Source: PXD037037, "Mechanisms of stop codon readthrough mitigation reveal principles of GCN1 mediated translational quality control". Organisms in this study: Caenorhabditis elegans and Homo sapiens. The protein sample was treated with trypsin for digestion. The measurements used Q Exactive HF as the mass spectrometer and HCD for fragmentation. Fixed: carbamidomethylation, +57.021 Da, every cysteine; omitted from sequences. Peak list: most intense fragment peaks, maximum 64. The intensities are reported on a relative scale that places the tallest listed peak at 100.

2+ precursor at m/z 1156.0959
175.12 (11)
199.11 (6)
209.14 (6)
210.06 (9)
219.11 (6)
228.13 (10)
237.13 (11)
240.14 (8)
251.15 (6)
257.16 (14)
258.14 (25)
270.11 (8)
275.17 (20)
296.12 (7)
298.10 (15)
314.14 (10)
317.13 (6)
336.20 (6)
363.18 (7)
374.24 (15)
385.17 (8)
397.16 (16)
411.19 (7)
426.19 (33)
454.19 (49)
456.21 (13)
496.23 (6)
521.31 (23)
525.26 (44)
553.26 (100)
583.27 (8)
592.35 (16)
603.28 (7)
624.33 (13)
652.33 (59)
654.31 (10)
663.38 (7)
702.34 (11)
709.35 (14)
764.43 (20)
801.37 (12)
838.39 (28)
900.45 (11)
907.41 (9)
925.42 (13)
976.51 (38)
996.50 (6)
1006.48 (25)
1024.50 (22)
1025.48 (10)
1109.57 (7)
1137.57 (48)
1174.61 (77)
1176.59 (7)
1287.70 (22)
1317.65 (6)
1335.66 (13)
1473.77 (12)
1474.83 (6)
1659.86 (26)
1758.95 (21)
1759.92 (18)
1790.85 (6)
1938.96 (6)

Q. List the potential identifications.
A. GVCHVVGESVLPTPDTAAFVQK
How sure: 99%
Other contenders: n/a

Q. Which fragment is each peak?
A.
int(PT)	199.11
int(HV-CO)	209.14
int(AF)	219.11
int(VQ)	228.13
int(HV)	237.13
y2-H2O	257.16
y2-NH3	258.14
y2	275.17
int(TPD-H2O)	296.12
int(CH)	298.10
int(TPD)	314.14
b3	317.13
int(HVV)	336.20
y3	374.24
int(VCH)	397.16
int(PTPD)	411.19
a4	426.19
b4	454.19
int(PDTAA)	456.21
int(VCHV)	496.23
y4	521.31
a5	525.26
b5	553.26
int(PTPDTA)	583.27
y5	592.35
int(PDTAAF)	603.28
a6	624.33
b6	652.33
y6	663.38
b7	709.35
y7	764.43
b8	838.39
b9-H2O	907.41
b9	925.42
y9	976.51
a10	996.50
b10-H2O	1006.48
b10	1024.50
a11	1109.57
b11	1137.57
y11	1174.61
y12	1287.70
b13-H2O	1317.65
y16	1659.86
y17	1758.95

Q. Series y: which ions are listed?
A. y2, y3, y4, y5, y6, y7, y9, y11, y12, y16 and y17.

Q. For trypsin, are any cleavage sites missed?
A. It has none.

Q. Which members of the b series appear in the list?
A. b3, b4, b5, b6, b7, b8, b9, b10 and b11.

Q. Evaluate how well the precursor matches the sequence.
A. Calc. m/z 1156.0912, error +4.1 ppm.